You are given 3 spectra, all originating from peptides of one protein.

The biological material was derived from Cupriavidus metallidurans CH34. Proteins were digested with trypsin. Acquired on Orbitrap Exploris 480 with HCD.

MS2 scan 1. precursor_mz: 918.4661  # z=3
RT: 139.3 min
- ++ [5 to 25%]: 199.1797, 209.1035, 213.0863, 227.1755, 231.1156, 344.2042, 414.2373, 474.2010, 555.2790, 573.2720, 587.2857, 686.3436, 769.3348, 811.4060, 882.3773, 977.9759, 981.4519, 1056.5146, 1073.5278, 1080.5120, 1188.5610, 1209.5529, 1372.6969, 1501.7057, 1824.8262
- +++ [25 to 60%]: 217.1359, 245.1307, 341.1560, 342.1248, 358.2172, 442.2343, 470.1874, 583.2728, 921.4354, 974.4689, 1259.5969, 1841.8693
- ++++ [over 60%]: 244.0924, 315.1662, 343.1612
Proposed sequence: GADVVMILLPDEQIADVYKNEVHAN
Probability: 99%
Peak identities: 199.18 [int(IL-CO)], 209.10 [int(HA)], 213.09 [int(PD)], 217.14 [int(MI-CO)], 227.18 [int(IL)], 231.12 [int(VM)], 244.09 [b3], 245.13 [int(MI)], 315.17 [a4], 341.16 [y3], 343.16 [b4], 358.22 [int(MIL)], 414.24 [a5], 442.23 [b5], 470.19 [int(PDEQ)], 573.27 [b6], 583.27 [int(PDEQI)], 686.34 [b7], 811.41 [y7], 921.44 [y16(2+)], 974.47 [y8], 977.98 [y17(2+)], 1056.51 [y9-NH3], 1073.53 [y9], 1188.56 [y10], 1259.60 [y11], 1372.70 [y12], 1824.83 [y16-NH3], 1841.87 [y16]

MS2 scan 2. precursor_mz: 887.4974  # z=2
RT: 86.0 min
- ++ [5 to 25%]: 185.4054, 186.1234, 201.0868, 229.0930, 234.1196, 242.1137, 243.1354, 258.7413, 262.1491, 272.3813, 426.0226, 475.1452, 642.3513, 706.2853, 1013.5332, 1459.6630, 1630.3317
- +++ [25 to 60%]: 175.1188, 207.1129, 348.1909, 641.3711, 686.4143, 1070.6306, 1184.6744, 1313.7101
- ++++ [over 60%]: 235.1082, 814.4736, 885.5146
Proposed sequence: SFLLENK(+57.02)AGAPTLISR
Probability: 90%
Peak identities: 175.12 [y1], 207.11 [a2], 235.11 [b2], 243.14 [int(LE)], 262.15 [y2], 348.19 [b3], 686.41 [y6], 814.47 [y8], 885.51 [y9], 1070.63 [y10], 1184.67 [y11], 1313.71 [y12]

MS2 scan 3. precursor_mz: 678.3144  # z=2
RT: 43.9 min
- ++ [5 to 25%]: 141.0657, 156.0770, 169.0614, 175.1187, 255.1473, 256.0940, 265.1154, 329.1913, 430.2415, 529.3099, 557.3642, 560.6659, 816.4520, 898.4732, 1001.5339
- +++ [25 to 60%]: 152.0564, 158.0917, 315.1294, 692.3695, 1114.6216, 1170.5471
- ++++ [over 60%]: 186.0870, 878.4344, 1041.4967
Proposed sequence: NAEYGEYVTGPR
Probability: 99%
Peak identities: 158.09 [a2], 169.06 [b2-NH3], 175.12 [y1], 186.09 [b2], 255.15 [y2-NH3], 315.13 [b3], 329.19 [y3], 430.24 [y4], 529.31 [y5], 692.37 [y6], 878.43 [y8], 1041.50 [y9], 1170.55 [y10]

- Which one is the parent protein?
  Ketol-acid reductoisomerase (NADP(+)) (ilvC, Q1LPX7).

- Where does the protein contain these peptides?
  GADVVMILLPDEQIADVYKNEVHAN (72-96), NAEYGEYVTGPR (253-264), SFLLENKAGAPTLISR (289-304).

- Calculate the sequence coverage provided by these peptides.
  Out of 338 residues, 53; that is 16%.